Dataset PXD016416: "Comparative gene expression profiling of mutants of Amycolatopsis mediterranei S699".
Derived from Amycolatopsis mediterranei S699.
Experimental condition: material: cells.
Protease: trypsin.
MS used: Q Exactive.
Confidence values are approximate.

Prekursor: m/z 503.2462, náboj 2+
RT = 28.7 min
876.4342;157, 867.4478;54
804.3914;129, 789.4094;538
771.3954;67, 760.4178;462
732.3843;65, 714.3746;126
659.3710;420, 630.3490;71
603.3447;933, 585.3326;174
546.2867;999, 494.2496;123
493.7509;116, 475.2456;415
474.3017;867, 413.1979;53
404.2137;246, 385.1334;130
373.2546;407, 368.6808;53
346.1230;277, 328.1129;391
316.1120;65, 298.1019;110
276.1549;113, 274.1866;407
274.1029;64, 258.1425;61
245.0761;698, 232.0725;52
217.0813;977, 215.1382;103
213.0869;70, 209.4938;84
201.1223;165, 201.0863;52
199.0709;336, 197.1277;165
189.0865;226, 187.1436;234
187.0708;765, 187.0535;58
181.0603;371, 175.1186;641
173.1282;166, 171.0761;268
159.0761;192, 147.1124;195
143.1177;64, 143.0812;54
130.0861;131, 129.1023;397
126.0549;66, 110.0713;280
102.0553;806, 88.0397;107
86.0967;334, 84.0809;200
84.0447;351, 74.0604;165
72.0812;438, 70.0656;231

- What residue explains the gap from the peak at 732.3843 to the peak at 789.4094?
  The interval measures 57.0251 and matches glycine (G), residue mass 57.0215.

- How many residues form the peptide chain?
  It contains 9 residues.

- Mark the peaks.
  175.1186 → y1
274.1866 → y2
373.2546 → y3
474.3017 → y4
603.3447 → y5
732.3843 → y6
789.4094 → y7
876.4342 → y8
217.0813 → b2
274.1029 → b3
585.3326 → y5-H2O
714.3746 → y6-H2O
771.3954 → y7-H2O
199.0709 → b2-H2O
385.1334 → b4-H2O
102.0553 → a1
189.0865 → a2
159.0761 → internal GE-CO
173.1282 → internal TV-CO
187.0708 → internal GE
201.1223 → internal TV
298.1019 → internal GEE-H2O
316.1120 → internal GEE
72.0812 → V immonium
74.0604 → T immonium
84.0447 → E-H2O immonium

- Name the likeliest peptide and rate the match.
  ESGEETVVR
Probability correct: 0.99
Further peaks fit a co-eluting peptide: DETIAAGAEK (2+, m/z 502.75): y1 147.1124, b2 245.0761, y2 276.1549, b3 346.1230, y4 404.2137, y6 546.2867, y7 659.3710, y8 760.4178